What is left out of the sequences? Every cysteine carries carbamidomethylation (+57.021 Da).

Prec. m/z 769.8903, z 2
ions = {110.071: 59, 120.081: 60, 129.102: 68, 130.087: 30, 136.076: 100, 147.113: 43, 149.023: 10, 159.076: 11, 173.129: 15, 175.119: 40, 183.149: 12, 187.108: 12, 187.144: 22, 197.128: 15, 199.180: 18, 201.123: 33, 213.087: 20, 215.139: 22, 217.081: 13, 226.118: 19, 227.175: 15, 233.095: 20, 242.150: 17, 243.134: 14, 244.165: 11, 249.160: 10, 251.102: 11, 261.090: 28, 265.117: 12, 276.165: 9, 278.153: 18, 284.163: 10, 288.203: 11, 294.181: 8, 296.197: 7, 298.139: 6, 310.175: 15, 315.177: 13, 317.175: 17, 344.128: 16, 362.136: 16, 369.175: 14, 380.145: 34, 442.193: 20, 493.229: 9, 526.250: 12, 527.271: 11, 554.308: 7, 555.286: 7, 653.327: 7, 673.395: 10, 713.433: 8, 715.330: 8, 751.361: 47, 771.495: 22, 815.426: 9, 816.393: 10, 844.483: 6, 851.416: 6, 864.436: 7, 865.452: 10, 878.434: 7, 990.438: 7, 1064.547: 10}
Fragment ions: 147.113 (y1) | 310.175 (y2) | 526.250 (y4) | 751.361 (y6) | 864.436 (y7) | 1064.547 (y9) | 261.090 (b2) | 362.136 (b3) | 129.102 (y1-H2O) | 130.087 (y1-NH3) | 344.128 (b3-H2O) | 233.095 (a2) | 380.145 (internal-TDY) | 442.193 (internal-PQTD) | 136.076 (imm(Y))
Shortlist: {"METLSILPQTDYK": "99%"}
Formula: C68H111N15O23S; Calculated mass: 1537.7698 Da; Backbone bonds with an ion: 8 of 12; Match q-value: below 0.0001; Precursor neutral mass: 1537.766 Da

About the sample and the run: Source organism: Schistosoma mansoni. Digestion: trypsin.